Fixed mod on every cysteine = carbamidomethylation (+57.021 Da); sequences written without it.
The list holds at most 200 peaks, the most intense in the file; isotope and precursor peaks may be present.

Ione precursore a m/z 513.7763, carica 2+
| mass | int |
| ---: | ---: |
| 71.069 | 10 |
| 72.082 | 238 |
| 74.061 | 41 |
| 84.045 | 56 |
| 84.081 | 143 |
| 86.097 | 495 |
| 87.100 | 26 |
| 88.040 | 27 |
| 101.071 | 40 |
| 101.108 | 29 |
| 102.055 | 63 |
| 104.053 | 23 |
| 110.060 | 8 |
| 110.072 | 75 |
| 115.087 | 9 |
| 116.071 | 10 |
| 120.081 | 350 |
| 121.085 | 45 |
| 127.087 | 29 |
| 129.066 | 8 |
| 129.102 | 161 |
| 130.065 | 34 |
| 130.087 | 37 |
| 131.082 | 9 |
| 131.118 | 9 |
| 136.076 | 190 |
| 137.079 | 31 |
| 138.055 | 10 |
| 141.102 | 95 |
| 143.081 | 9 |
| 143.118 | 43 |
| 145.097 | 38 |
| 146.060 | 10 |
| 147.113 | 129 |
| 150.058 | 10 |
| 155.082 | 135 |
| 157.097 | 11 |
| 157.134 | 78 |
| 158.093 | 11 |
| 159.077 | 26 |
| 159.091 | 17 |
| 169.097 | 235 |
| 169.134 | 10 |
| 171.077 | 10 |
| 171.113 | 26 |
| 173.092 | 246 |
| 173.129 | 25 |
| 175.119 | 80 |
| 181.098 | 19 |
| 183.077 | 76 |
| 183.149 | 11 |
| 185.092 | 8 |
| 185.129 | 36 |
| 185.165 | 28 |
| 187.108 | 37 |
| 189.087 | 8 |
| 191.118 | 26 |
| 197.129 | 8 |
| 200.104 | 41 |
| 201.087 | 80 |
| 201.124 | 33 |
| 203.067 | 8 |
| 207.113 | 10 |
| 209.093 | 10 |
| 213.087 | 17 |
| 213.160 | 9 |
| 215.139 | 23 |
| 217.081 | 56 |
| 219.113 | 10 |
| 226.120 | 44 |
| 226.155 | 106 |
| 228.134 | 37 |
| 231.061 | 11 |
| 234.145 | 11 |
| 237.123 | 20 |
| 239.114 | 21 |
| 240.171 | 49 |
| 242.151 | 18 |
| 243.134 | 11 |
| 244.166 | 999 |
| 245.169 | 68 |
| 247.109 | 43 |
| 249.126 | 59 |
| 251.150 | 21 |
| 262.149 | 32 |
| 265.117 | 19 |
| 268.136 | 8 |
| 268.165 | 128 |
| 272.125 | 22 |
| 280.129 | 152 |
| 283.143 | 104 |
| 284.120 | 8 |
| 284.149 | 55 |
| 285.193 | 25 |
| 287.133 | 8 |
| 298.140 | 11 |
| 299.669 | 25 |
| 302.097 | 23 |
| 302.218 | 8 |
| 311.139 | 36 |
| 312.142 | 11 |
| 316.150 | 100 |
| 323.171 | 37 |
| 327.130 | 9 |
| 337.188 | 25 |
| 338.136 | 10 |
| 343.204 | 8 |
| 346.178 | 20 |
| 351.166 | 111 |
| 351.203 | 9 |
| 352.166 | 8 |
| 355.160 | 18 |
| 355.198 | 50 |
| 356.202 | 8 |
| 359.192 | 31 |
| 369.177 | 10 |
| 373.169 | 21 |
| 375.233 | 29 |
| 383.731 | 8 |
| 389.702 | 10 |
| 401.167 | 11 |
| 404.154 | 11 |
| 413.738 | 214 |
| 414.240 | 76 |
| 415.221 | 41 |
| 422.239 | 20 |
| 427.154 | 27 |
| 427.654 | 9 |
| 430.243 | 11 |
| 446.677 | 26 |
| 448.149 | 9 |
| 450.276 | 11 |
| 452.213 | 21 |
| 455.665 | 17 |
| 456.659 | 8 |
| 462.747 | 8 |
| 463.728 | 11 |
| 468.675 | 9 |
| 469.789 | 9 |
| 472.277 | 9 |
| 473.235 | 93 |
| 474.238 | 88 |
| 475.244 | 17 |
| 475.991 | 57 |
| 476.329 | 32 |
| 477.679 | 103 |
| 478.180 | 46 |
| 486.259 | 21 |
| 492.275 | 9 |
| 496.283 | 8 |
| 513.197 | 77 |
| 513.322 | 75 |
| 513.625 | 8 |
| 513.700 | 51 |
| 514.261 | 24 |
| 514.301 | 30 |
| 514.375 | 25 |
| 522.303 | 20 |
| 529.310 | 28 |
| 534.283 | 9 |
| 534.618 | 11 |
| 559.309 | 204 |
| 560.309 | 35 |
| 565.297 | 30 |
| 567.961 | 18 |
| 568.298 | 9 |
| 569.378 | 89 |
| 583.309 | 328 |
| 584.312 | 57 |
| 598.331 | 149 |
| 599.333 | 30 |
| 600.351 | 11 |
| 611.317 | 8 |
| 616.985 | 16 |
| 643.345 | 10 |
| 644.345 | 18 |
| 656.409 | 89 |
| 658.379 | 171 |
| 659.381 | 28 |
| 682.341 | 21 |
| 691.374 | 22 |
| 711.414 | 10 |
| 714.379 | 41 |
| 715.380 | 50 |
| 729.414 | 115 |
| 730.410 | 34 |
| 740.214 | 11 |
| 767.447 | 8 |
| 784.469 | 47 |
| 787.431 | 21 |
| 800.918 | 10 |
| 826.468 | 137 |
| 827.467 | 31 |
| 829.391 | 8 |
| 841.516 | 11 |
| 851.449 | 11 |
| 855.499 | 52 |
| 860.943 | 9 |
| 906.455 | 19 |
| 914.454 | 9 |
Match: EAPAVSIDPK (confident)
PTMs: none | Elemental formula: C45H75N11O16 | Mass error: -1.2 ppm | Share of listed intensity explained: 55% | Bond coverage: 8 of 9 | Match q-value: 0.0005 | Protein match: Uncharacterized protein (F7D13_11510, A0ABX6EJI0) | Observed mass: 1025.538 Da
Matched peaks:
m/z 72.082: imm V
m/z 84.045: imm E-H2O
m/z 84.081: imm K-NH3
m/z 86.097: imm L/I
m/z 87.100: imm L/I iso1
m/z 88.040: imm D
m/z 101.108: imm K
m/z 102.055: a1
m/z 129.102: y1-H2O
m/z 130.087: y1-NH3
m/z 141.102: internal-AP-CO
m/z 143.118: internal-AV-CO
m/z 147.113: y1
m/z 169.097: internal-AP
m/z 171.113: internal-AV
m/z 173.092: a2
m/z 173.129: internal-SI-CO
m/z 183.077: b2-H2O
m/z 185.092: internal-DP-CO
m/z 187.108: internal-VS
m/z 201.087: b2
m/z 201.124: internal-SI
m/z 213.087: internal-DP
m/z 226.155: y2-H2O
m/z 244.166: y2
m/z 245.169: y2 iso1
m/z 268.165: internal-PAV
m/z 280.129: b3-H2O
m/z 298.140: b3
m/z 316.150: internal-SID
m/z 351.166: b4-H2O
m/z 352.166: b4-H2O iso1
m/z 355.198: internal-PAVS
m/z 356.202: internal-PAVS iso1
m/z 359.192: y3
m/z 369.177: b4
m/z 413.738: y8++
m/z 414.240: y8++ iso1
m/z 415.221: internal-VSID
m/z 472.277: y4
m/z 559.309: y5
m/z 560.309: y5 iso1
m/z 583.309: internal-PAVSID
m/z 584.312: internal-PAVSID iso1
m/z 658.379: y6
m/z 659.381: y6 iso1
m/z 729.414: y7
m/z 826.468: y8
m/z 827.467: y8 iso1

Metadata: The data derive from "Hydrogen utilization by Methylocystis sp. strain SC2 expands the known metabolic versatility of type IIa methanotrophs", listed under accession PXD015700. Sample origin: Methylocystis hydrogenophila. Experimental condition: strain: SC2; material: cells. Proteins were proteolysed with trypsin. Note that the instrument was Q Exactive.